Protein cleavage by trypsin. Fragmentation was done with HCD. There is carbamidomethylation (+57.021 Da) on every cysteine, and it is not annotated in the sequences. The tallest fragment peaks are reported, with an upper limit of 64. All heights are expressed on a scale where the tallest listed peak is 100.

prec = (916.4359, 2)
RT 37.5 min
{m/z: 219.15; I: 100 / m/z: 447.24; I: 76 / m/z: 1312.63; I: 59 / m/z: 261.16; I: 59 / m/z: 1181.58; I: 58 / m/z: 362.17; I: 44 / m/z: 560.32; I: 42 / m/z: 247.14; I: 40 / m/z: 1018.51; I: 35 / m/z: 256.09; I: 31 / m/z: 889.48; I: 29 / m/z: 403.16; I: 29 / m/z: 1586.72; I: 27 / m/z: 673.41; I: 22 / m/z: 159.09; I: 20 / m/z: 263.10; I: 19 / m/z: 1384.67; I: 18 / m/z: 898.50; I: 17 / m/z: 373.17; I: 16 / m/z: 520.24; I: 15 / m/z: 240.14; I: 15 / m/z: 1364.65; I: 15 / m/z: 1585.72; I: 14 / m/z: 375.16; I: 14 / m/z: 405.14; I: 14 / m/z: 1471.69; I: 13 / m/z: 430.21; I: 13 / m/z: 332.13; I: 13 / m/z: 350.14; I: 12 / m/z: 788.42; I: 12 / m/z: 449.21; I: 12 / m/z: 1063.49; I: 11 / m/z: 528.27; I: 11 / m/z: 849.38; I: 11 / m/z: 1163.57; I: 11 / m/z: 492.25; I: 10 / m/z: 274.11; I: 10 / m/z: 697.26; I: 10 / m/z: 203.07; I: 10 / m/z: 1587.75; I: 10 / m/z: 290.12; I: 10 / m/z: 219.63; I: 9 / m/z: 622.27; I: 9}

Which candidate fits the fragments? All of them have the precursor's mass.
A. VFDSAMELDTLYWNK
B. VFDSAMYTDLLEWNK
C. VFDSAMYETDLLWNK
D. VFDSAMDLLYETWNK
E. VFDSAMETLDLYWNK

(C)

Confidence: 0.99
Fragment matches: y2+ 261.16, y3+ 447.24, y4+ 560.32, y5+ 673.41, y6+ 788.42, y7+ 889.48, y8+ 1018.51, y9+ 1181.58, y10+ 1312.63, y13+ 1585.72, b2+ 247.14, b3+ 362.17, b4+ 449.21, b5+ 520.24, y3-NH3+ 430.21, y9-H2O+ 1163.57, a2+ 219.15, a5+ 492.25, DS internal 203.07, FD internal 263.10, DSAM internal 405.14, imm(W) 159.09, y13+ isotope 1586.72